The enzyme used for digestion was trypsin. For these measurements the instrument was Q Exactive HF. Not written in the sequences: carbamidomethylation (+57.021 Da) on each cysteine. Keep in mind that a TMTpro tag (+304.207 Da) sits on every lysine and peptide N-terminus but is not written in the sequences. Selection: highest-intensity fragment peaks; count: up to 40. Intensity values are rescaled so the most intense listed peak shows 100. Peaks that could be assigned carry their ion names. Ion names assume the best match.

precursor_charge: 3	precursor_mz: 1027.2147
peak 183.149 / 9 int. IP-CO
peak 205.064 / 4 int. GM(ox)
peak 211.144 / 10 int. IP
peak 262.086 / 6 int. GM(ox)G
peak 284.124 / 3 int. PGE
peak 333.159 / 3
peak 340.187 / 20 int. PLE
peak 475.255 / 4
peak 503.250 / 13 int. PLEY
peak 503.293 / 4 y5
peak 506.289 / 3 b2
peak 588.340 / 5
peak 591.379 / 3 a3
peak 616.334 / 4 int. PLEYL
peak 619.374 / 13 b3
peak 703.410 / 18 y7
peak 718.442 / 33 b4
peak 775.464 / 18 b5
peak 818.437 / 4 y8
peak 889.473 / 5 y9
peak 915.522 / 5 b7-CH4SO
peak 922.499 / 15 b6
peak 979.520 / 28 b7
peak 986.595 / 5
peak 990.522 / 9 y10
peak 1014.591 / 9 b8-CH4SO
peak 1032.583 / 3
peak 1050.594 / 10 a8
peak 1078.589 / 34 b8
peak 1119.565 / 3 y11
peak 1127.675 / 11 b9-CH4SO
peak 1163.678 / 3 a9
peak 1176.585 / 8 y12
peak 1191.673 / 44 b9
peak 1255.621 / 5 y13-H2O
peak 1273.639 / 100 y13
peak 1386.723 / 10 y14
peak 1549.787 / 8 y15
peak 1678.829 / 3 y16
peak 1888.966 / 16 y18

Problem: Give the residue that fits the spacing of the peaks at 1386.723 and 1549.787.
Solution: Peak-to-peak difference 163.064; matches tyrosine (Y), residue mass 163.063.

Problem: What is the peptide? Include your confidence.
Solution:
#1 SNLVGM(ox)GVIPLEYLPGETADSLGLTGR | 99%

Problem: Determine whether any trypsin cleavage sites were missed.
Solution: Zero.

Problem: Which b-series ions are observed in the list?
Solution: b2, b3, b4, b5, b6, b7, b8 and b9.

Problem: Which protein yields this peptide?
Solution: Cytoplasmic aconitate hydratase (Aco1, Q63270), residues 806 to 832.

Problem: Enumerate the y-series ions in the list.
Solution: y5, y7, y8, y9, y10, y11, y12, y13, y14, y15, y16 and y18.